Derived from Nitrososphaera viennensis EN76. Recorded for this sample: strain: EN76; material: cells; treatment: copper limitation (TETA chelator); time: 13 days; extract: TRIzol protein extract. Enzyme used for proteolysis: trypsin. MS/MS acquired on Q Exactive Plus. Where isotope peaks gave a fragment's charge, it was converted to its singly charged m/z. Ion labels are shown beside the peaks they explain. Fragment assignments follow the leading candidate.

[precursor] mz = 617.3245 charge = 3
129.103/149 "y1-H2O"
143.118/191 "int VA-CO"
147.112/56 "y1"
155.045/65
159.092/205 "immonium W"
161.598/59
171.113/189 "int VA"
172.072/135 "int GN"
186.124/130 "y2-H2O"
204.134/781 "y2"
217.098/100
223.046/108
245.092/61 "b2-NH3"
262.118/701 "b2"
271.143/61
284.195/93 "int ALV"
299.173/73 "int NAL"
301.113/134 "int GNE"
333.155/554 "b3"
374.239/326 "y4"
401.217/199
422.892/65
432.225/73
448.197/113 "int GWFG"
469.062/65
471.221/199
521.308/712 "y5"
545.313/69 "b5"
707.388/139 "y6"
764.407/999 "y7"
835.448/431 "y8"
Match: FNALVAVGNEAGWFGIGK
Confidence: 99%
Precursor error: -0.3 ppm; Intensity explained: 86%; Backbone bonds with an ion: 10 of 17; From protein: Small ribosomal subunit protein uS5 (rps5p, A0A060HQ02); Protein positions: 77-94; Neutral mass: 1848.952 Da; Order not fixed by the main ion series: F1-N2, L4-V5, A6-E10, G15-I16